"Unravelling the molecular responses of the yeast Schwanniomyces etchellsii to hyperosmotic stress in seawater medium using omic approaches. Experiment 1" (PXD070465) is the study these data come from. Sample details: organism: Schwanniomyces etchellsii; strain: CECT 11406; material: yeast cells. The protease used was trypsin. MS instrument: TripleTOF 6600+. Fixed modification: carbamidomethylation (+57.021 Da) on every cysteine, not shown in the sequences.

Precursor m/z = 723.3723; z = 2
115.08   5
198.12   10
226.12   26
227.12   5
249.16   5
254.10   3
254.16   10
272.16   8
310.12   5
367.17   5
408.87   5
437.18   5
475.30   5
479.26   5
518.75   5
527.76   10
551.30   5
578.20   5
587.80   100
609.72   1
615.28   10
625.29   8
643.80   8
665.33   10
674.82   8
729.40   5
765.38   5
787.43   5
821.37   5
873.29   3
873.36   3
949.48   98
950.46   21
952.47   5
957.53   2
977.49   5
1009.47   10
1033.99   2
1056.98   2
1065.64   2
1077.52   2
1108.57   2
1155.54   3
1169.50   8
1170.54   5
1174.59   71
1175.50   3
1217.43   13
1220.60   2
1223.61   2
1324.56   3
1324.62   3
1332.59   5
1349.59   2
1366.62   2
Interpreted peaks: 226.12 [internal PQ] | 272.16 [b_3] | 479.26 [b_5-H2O] | 587.80 [y_11^2] | 949.48 [y_9] | 1174.59 [y_11]
Best match: GTIPQPNIGYGSNK (0.90)
Modified residues: none; Monoisotopic mass: 1444.7310 Da; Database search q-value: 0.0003; Measured neutral mass: 1444.730 Da